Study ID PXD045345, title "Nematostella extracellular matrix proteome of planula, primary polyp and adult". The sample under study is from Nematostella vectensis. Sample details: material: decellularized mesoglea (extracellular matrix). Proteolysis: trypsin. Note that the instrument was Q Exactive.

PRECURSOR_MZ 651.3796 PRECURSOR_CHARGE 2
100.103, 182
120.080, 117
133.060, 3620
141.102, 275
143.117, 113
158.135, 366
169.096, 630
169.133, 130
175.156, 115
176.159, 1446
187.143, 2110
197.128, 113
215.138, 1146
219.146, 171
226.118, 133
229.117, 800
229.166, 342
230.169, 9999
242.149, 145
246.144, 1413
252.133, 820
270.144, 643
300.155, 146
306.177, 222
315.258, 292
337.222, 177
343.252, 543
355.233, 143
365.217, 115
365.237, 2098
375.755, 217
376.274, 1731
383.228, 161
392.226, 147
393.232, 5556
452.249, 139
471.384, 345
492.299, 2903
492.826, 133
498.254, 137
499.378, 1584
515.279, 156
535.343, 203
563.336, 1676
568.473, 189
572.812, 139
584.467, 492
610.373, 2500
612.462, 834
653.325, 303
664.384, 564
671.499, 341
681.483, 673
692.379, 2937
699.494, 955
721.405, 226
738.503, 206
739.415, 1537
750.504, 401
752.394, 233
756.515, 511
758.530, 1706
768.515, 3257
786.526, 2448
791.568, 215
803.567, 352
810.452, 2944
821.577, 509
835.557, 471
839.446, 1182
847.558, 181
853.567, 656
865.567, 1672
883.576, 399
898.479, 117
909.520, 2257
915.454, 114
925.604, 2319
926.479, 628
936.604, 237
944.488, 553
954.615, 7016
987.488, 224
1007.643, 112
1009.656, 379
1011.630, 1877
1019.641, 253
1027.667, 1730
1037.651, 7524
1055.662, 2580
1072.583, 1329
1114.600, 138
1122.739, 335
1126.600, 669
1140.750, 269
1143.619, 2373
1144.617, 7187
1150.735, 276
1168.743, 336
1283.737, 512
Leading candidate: [+229.1629]-YVAEFSK[+229.1629]
Confidence: 0.99
Formula: C56[13C]8H98N10[15N]2O16
Error: +1.0 ppm
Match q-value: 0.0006
From protein: 14-3-3 domain-containing protein (NEMVEDRAFT_v1g104509, A7S4S2)
Protein positions: 132-138
Protein's organism: Nematostella vectensis
Peaks accounted for: 120.080 imm. F; 230.169 tag ion; 300.155 internal VAE; 365.237 a1; 376.274 y1; 393.232 b1; 492.299 b2; 535.343 a3; 563.336 b3; 610.373 y3; 664.384 a4; 692.379 b4; 721.405 y4-H2O; 739.415 y4; 810.452 y5; 839.446 b5; 898.479 a6; 909.520 y6; 926.479 b6